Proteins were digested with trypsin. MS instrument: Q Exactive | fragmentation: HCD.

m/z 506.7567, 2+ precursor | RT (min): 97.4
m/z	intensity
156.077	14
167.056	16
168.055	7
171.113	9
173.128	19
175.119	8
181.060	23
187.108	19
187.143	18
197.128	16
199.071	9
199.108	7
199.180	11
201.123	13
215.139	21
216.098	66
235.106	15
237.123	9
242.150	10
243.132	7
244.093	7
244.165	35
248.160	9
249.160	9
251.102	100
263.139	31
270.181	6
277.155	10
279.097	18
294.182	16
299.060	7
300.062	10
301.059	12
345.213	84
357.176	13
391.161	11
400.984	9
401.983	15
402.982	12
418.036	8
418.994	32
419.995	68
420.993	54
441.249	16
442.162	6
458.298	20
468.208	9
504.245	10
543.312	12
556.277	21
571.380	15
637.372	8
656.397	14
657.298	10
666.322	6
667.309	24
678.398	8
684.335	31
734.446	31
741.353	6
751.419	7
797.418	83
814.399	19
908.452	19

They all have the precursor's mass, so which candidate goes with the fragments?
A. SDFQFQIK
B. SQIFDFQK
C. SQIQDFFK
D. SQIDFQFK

C
Ion types: b and y; matched: 0 for A, 3 for B, 6 for C and 4 for D.

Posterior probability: 99%
Peaks accounted for: y2 294.182, y3 441.249, y4 556.277, y5 684.335, y6 797.418, b2 216.098, y2-NH3 277.155, y5-H2O 666.322, y5-NH3 667.309, y7-NH3 908.452, b2-NH3 199.071, IQD internal 357.176, QDF internal 391.161, IQDF internal 504.245
Likely also present: DYYLLPTK, charge 2, m/z 506.77; its peaks: y2 248.160, b2 279.097, y3 345.213, b3 442.162, y4 458.298, y5 571.380, y6 734.446